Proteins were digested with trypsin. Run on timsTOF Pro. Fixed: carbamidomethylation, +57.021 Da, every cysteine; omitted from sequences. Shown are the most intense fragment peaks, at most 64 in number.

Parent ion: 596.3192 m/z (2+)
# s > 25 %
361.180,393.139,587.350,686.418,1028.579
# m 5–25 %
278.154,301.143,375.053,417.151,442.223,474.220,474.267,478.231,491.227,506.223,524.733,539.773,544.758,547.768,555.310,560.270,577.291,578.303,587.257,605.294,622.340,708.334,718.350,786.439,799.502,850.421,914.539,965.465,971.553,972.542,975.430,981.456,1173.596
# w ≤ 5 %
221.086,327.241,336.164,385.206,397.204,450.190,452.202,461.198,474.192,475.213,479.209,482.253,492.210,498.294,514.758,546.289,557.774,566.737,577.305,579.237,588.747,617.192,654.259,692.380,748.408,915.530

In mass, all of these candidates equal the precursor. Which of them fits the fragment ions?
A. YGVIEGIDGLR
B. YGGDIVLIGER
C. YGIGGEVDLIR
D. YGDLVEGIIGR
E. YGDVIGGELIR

Candidate B. b and y ions matched in the spectrum: 2 for A, 10 for B, 2 for C, 2 for D and 4 for E.

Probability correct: 99%
Assigned peaks: 361.180 -> y3 +GER, 474.267 -> y4 +I, 587.350 -> y5 +L, 686.418 -> y6 +V, 799.502 -> y7 +I, 971.553 -> y9 +GD, 1028.579 -> y10 +G, 393.139 -> b4, 506.223 -> b5 +I, 605.294 -> b6 +V, 478.231 -> a5, 385.206 -> internal-GDIV